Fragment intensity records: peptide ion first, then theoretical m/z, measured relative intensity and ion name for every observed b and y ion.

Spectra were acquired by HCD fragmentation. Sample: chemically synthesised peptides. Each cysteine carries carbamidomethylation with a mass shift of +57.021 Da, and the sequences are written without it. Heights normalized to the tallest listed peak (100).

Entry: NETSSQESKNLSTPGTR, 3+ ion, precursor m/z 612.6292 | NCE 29
175.119 3 y1
215.624 7 y4(2+)
244.093 26 b2
266.148 2 y5(2+)
345.140 5 b3
430.241 31 y4
432.173 2 b4
487.275 3 y9(2+)
530.791 5 y10(2+)
531.289 17 y5
553.241 2 b10(2+)
595.312 5 y11(2+)
609.784 2 b11(2+)
618.321 35 y6
659.341 5 y12(2+)
702.857 17 y13(2+)
731.405 8 y7
746.374 40 y14(2+)
796.897 100 y15(2+)
845.448 13 y8
861.419 6 y16(2+)
973.543 1 y9
991.433 2 b9
1060.575 4 y10
1105.476 2 b10
1189.617 2 y11

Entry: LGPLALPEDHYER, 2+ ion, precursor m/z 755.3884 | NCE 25
175.119 2 y1
268.166 8 b3
381.250 4 b4
452.287 26 b5
565.267 1 y9(2+)
565.371 33 b6
604.284 4 y4
670.336 33 y11(2+)
698.846 11 y12(2+)
719.311 2 y5
848.353 1 y6
945.406 100 y7
1058.490 28 y8
1129.527 13 y9
1242.611 1 y10

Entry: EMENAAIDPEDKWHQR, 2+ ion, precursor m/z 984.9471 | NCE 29
303.178 8 y2
440.236 8 y3
548.270 9 y8(2+)
575.213 14 b5
626.316 4 y4
646.250 13 b6
697.844 4 y11(2+)
754.411 14 y5
759.334 4 b7
790.384 10 y13(2+)
854.906 9 y14(2+)
874.361 8 b8
920.426 4 y15(2+)
1095.533 100 y8
1210.560 33 y9
1323.644 20 y10
1394.681 12 y11
1465.718 3 y12

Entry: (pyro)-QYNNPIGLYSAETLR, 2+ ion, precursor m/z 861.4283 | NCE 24
175.119 6 y1
288.203 4 y2
389.146 6 b3
389.251 4 y3
503.188 40 b4
518.293 8 y4
589.330 9 y5
600.241 20 b5
610.338 31 y11(2+)
667.359 6 y12(2+)
676.362 35 y6
713.325 16 b6
770.347 31 b7
839.426 75 y7
883.431 14 b8
952.510 15 y8
1009.531 100 y9
1046.494 5 b9
1122.615 8 y10
1219.668 35 y11

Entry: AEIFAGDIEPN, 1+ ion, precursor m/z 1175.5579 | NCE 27
201.087 22 b2
230.114 100 y2
314.171 46 b3
359.156 21 y3
461.239 36 b4
532.277 30 b5
704.325 89 b7
817.409 63 b8
946.452 37 b9

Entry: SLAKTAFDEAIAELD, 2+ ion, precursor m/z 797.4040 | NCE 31
134.045 12 y1
201.123 11 b2
247.129 54 y2
272.160 3 b3
376.171 5 y3
400.255 4 b4
447.209 7 y4
482.243 35 b9(2+)
501.303 4 b5
517.761 62 b10(2+)
560.293 8 y5
572.340 10 b6
574.303 22 b11(2+)
609.822 10 b12(2+)
719.409 9 b7
963.478 19 b9
1034.515 100 b10
1147.599 28 b11
1218.636 9 b12
1347.679 14 b13